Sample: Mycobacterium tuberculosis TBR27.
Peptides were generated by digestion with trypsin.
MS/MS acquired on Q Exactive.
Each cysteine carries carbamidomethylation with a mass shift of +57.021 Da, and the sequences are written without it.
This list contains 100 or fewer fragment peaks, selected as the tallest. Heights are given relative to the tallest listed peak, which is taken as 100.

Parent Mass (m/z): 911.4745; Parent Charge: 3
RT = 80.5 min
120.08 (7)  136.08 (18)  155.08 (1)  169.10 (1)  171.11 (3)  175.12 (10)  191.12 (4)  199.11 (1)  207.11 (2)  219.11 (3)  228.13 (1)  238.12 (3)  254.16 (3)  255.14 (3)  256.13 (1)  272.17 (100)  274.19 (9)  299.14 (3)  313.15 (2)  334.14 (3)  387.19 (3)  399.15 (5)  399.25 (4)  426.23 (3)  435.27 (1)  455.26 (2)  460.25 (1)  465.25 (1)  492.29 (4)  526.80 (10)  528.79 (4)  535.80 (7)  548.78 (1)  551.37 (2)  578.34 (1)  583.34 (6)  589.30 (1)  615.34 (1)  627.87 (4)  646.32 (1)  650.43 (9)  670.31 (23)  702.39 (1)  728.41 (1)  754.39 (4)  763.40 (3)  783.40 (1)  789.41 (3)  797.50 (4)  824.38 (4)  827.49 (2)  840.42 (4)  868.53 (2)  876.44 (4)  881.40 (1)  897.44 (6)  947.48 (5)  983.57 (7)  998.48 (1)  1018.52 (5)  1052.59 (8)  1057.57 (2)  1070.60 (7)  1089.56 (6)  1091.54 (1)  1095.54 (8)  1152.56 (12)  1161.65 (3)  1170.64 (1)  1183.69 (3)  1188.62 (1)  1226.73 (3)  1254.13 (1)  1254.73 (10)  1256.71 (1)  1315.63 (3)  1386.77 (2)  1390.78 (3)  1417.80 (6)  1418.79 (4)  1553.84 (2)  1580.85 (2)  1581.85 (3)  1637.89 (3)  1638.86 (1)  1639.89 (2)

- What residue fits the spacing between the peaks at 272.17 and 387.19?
  The distance between the peaks is 115.02, which fits the residue mass of aspartate (D), 115.03.

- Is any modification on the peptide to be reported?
  No reportable modification.

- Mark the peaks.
  120.08 is imm F; 136.08 is imm Y; 155.08 is int. GP; 169.10 is int. PA; 171.11 is int. GL; 175.12 is y1; 191.12 is int. FA-CO; 199.11 is int. PT; 219.11 is int. FA; 228.13 is int. GGL; 238.12 is int. GPT-H2O; 254.16 is b2; 255.14 is y2-NH3; 256.13 is int. GPT; 272.17 is y2; 313.15 is int. GPTG; 334.14 is int. FAD; 387.19 is y3; 399.15 is int. PADD; 399.25 is b7++; 426.23 is int. PTGGL; 492.29 is b9++; 526.80 is b10-H2O++; 535.80 is b10++; 551.37 is b5; 583.34 is b11-H2O++; 627.87 is b12++; 650.43 is b6; 670.31 is y6; 783.40 is y7; 797.50 is b7; 840.42 is y8; 868.53 is b8; 897.44 is y9; 983.57 is b9; 998.48 is y10; 1052.59 is b10-H2O; 1070.60 is b10; 1091.54 is y21++; 1095.54 is y11; 1152.56 is y12; 1183.69 is b11; 1226.73 is a12; 1254.73 is b12; 1315.63 is y13; 1417.80 is b13; 1418.79 is b13 isotope; 1580.85 is b14; 1581.85 is b14 isotope; 1637.89 is b15; 1638.86 is b15 isotope; 1639.89 is b15 2nd isotope

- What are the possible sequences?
  RPALLVFADSLAYYGPTGGLPADDPR
Estimated confidence: 99%
Probably co-isolated: HIHVQLVNDLNGTTVAAASSIEADVR [z=3] - 274.19 is y2; 460.25 is y4; 589.30 is y5; 615.34 is b5; 702.39 is y6; 728.41 is b6; 789.41 is y7; 827.49 is b7; 876.44 is y8; 947.48 is y9; 1018.52 is y10; 1089.56 is y11; 1188.62 is y12